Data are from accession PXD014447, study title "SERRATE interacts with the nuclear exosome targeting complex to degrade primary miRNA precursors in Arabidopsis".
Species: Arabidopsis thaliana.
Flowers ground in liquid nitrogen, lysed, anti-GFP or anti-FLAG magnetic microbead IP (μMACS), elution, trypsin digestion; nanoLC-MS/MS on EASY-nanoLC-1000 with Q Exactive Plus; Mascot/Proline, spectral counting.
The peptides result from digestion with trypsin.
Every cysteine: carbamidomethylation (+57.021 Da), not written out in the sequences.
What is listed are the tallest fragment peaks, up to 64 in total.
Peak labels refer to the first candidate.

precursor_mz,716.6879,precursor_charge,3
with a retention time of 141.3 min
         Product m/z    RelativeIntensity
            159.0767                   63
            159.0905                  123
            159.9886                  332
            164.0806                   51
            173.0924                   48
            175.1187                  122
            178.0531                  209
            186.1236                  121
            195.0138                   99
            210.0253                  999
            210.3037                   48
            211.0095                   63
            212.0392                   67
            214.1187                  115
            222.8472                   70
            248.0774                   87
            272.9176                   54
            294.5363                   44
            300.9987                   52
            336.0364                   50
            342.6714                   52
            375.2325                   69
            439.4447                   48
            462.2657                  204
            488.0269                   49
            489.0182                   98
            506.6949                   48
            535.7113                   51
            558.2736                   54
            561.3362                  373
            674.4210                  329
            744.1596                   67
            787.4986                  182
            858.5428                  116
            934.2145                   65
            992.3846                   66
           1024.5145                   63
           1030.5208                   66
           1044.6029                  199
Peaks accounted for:
ion	m/z
y1	175.1187
y3	375.2325
y4	462.2657
y5	561.3362
y6	674.4210
y7	787.4986
y8	858.5428
y10	1044.6029
b2	214.1187
a2	186.1236
Best match: NVENNMCEIGEAILVSSLR
ID confidence: 99%
PTMs: only the fixed ones; Chemical formula: C88H150N26O32S2; Theoretical neutral mass: 2147.0351 Da; Precursor mass error: +3.2 ppm; Bond coverage: 9 of 18; Observed mass: 2147.042 Da